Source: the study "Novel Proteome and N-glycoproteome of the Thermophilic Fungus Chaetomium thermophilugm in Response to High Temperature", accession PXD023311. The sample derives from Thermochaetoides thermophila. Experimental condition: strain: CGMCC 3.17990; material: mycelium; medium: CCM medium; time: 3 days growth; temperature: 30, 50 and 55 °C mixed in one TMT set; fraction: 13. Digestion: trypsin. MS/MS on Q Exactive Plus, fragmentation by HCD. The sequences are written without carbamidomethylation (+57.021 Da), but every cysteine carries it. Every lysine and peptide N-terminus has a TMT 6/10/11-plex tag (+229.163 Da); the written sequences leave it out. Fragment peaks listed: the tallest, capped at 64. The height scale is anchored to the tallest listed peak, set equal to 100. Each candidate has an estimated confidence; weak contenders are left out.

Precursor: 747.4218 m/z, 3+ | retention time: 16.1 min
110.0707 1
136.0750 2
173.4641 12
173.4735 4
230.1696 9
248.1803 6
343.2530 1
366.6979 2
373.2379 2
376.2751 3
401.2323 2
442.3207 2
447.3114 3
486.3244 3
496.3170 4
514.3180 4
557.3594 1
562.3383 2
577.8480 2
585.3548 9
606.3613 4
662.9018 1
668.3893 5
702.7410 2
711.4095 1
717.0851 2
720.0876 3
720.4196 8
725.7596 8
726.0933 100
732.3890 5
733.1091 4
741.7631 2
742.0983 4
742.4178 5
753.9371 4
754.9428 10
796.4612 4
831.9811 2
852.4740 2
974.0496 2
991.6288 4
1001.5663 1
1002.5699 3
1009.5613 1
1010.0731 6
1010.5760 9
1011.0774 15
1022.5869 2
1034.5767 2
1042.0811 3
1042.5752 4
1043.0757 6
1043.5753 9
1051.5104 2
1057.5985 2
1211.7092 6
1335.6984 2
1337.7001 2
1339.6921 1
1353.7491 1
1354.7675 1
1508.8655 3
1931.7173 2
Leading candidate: GNLAM[+15.9949]PSIGYGSNKK [good]
Monoisotopic mass: 2239.2603 Da
Precursor mass error: -7.5 ppm
Share of listed intensity explained: 54%
Backbone bonds with an ion: 9 of 14
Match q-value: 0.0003
Protein match: 60S ribosomal protein L32-like protein (CTHT_0027000, G0S6V4)
Residues: 49-63
Measured neutral mass: 2239.244 Da
Assigned peaks: prec-CH4SO(3+) (726.0933); y10(2+) (754.9428); b4 (585.3548); tag ion (230.1696); y7 (1211.7092); b5 (732.3890); b5-CH4SO (668.3893); y7(2+) (606.3613); y5 (991.6288); y5(2+) (496.3170); b3 (514.3180); y1 (376.2751); a3 (486.3244); y10 (1508.8655); y6(2+) (577.8480); b2 (401.2323); b7-CH4SO (852.4740); b9-CH4SO (1022.5869); immonium Y (136.0750); a2 (373.2379); a4 (557.3594); y8(2+) (662.9018)